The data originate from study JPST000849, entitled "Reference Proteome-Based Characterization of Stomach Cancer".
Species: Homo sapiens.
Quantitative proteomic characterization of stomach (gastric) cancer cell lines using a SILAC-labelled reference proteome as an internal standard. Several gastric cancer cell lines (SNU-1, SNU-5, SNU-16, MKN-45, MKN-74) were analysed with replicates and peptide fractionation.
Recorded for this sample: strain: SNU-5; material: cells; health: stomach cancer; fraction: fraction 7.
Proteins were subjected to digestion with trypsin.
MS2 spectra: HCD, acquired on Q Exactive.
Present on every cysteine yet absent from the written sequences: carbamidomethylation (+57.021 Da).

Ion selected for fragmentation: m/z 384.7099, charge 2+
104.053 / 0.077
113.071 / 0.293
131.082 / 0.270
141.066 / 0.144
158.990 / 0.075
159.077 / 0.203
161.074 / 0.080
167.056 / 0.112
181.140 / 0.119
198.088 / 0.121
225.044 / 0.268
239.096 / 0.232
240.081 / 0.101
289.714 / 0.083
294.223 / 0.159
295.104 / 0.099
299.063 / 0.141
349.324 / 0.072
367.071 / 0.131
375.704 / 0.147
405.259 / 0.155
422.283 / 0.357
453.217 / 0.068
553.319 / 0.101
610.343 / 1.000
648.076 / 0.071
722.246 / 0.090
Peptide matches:
1) GTGMQIR[Label:13C(6)] (prob. 0.99)
PTMs: a heavy SILAC label on R7
Calculated mass: 767.4055 Da
Explained intensity: 60%
Cleavages seen: 5 of 6
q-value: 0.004
Protein: DnaJ homolog subfamily A member 1 (DNAJA1, P31689)
Protein positions: 155-161
Species: Homo sapiens
Precursor neutral mass: 767.405 Da
Ions assigned: y1 = 181.140, y2 = 294.223, y3 = 422.283, y4 = 553.319, y5 = 610.343, b2 = 159.077, y3-NH3 = 405.259, b2-H2O = 141.066, b3-H2O = 198.088, a2 = 131.082, precursor-H2O 2+ = 375.704, immonium M = 104.053